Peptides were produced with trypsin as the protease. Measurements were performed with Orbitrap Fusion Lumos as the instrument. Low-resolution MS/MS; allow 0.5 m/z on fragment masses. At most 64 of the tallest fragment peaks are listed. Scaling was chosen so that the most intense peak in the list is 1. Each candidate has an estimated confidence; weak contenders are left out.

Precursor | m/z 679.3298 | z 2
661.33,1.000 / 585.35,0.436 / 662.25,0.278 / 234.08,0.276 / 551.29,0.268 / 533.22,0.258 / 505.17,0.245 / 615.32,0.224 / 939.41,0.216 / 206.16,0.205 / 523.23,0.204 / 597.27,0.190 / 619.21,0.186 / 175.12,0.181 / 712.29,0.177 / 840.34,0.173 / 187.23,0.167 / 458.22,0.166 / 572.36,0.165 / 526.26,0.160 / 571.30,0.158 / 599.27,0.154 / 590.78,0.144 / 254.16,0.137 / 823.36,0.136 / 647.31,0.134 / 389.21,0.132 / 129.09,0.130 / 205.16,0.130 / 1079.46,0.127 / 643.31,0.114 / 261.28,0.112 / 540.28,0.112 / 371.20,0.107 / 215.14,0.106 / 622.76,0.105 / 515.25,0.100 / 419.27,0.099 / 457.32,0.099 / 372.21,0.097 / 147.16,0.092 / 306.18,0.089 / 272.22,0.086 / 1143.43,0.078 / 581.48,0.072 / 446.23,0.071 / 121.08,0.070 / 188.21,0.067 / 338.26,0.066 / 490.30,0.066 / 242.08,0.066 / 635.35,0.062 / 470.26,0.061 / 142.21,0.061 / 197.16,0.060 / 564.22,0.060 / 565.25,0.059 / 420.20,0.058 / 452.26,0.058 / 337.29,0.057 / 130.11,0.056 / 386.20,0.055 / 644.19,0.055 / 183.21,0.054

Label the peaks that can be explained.
y1 +K	147.16
y3 +QN	389.21
y4 +H	526.26
y5 +A	597.27
y6 +D	712.29
y7 +Q	840.34
y8 +V	939.41
y8^2	470.26
y10 +GM[Oxidation]	1143.43
y10^2	572.36
y11^2 +T	622.76
b2 +LT	215.14
b3 +G	272.22
b4 +M[Oxidation]	419.27
y1-18	129.09
y3-18	371.20
y7-17	823.36
b2-18	197.16
b3-18	254.16
b10-18	1079.46
a2	187.23
a5	490.30

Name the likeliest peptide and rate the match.
LTGM[Oxidation]VQDAHQNK [confident, 99%]

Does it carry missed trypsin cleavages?
Zero missed sites.

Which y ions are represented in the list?
y1, y3, y4, y5, y6, y7, y8, y10 and y11.